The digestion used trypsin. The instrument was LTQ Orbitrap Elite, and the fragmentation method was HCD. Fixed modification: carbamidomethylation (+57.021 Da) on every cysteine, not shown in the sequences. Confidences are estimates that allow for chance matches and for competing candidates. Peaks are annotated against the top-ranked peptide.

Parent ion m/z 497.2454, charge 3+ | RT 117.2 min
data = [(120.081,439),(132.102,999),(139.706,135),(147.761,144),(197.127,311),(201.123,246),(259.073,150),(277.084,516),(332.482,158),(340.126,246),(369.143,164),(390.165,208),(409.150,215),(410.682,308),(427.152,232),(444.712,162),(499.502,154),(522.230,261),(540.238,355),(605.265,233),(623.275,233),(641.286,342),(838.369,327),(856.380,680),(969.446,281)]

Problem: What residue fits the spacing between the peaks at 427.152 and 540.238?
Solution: Between the peaks lies a gap of 113.086, matching leucine or isoleucine (L/I), for which the residue mass is 113.084.

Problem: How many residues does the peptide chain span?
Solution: The peptide has 13 residues.

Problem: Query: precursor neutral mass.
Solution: Result 1488.714 Da; calc: (m/z − 1.00728) × 3.

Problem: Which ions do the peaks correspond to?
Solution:
132.102 y1
856.380 b8
277.084 internal-M(+15.99)E
540.238 b5
641.286 b6
838.369 b8-H2O
969.446 b9
522.230 b5-H2O
201.123 internal-SL
340.126 b3
623.275 b11++
427.152 b4
409.150 b4-H2O
390.165 internal-IM(+15.99)E
259.073 internal-M(+15.99)E-H2O

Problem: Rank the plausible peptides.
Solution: DSHSLTTNIM(+15.99)EIL (99%)

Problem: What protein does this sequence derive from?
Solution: Fibrinogen alpha chain (FGA, P02671), residues 101 to 113.

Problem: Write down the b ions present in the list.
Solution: b3, b4, b5, b6, b8, b9 and b11.

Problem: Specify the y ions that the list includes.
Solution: y1.